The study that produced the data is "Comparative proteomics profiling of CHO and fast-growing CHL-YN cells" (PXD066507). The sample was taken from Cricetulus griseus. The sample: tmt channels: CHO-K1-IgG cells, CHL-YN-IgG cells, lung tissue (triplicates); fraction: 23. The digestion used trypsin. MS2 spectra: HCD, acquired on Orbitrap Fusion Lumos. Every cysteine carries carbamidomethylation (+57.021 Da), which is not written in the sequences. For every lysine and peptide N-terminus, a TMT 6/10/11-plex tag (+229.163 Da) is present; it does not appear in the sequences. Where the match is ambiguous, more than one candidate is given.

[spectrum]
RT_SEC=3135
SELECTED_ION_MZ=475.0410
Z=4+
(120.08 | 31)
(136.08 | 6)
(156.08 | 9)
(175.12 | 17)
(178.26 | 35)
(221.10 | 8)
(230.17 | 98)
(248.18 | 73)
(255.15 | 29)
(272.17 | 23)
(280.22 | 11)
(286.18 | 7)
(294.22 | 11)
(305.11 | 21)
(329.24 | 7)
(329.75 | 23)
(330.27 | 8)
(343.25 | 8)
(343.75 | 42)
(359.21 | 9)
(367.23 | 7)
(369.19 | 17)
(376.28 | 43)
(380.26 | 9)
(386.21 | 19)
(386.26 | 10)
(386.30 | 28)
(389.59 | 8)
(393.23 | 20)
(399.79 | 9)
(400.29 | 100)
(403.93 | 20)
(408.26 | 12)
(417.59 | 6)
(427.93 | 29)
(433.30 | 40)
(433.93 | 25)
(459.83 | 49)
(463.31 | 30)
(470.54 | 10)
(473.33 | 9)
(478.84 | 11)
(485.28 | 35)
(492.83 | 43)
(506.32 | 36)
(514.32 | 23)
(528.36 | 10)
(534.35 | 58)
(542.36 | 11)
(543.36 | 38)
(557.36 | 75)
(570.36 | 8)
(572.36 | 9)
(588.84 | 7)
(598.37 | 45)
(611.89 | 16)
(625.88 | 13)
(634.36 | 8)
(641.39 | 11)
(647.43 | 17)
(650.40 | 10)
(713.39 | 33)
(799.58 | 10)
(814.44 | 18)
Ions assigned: 175.12 is y1 +R, 272.17 is y2 +P, 386.21 is y3 +N, 485.28 is y4 +V, 598.37 is y5 +L, 713.39 is y6 +D, 814.44 is y7 +T, 294.22 is b1^2 +K, 343.75 is b2^2 +V, 799.58 is b3 +L, 400.29 is b3^2, 542.36 is b5^2 +FH, 650.40 is b7^2 +TD, 433.93 is b7^3, 255.15 is y2-17, 369.19 is y3-17, 641.39 is b7-18^2, 470.54 is precursor-18^4, 120.08 is imm. F, 230.17 is tag ion
Best candidate: KVLFHTDLVNPR, 99%
Mods: only the fixed ones
Molecular formula: C82[13C]8H147N21[15N]2O21
Precursor error: -0.1 ppm
Backbone bonds with an ion: 10 of 11
Precursor neutral mass: 1896.135 Da